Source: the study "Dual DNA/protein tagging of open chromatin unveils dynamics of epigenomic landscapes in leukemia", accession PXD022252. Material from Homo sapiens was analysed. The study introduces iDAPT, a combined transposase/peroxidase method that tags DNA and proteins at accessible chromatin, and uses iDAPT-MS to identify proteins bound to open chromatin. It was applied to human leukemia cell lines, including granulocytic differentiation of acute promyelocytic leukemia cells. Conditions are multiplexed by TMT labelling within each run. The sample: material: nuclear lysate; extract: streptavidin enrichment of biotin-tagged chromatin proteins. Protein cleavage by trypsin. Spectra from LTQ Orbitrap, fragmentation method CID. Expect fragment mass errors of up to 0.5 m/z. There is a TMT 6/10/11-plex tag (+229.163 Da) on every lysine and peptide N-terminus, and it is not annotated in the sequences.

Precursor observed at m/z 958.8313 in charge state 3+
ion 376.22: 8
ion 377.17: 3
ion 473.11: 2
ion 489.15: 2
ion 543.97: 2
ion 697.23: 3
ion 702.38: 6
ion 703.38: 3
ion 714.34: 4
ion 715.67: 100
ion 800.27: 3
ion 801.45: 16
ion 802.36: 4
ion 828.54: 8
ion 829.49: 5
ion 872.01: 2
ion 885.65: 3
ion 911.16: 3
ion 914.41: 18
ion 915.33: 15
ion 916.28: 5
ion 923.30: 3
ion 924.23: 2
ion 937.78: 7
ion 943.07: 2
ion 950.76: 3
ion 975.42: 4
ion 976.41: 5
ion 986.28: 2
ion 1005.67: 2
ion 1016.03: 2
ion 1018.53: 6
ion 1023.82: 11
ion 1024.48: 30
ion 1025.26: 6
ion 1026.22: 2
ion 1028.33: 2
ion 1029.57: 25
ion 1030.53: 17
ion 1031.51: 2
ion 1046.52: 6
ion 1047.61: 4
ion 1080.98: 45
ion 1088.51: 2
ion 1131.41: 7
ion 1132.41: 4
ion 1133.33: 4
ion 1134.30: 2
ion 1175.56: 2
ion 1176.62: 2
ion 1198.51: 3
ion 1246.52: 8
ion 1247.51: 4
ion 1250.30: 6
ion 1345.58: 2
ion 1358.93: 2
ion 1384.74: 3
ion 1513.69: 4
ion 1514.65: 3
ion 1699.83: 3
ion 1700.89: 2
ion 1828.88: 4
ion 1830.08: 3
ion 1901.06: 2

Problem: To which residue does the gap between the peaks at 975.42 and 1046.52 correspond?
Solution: Observed difference: 71.10. Matching residue: alanine (A). Residue mass: 71.04.

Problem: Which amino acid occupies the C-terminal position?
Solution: It is lysine (K).

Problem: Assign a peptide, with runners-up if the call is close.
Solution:
* TAAASAVLDPEEEWEAM[+15.9949]LPELK (secure, 99%)

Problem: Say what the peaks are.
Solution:
- 376.22: y1
- 715.67: y4
- 828.54: y5
- 975.42: y6
- 1046.52: y7
- 1175.56: y8
- 702.38: b6
- 801.45: b7
- 1029.57: b9
- 1384.74: b12
- 1513.69: b13
- 1699.83: b14
- 1828.88: b15
- 1024.48: b17^2
- 1080.98: b18^2
- 1250.30: b21^2
- 914.41: b8 or y13-H2O^2
- 377.17: y1 iso1
- 703.38: b6 iso1
- 802.36: b7 iso1
- 829.49: y5 iso1
- 1030.53: b9 iso1
- 1047.61: y7 iso1
- 1176.62: y8 iso1
- 1514.65: b13 iso1
- 1700.89: b14 iso1

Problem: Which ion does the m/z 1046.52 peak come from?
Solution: The identity of the m/z 1046.52 peak is y7: the last 7 residues (AMLPELK), charge 1+.

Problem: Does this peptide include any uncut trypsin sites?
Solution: No, none.

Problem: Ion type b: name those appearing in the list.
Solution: b6, b7, b9, b12, b13, b14, b15, b17, b18 and b21.

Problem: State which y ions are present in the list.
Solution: y1, y4, y5, y6, y7 and y8.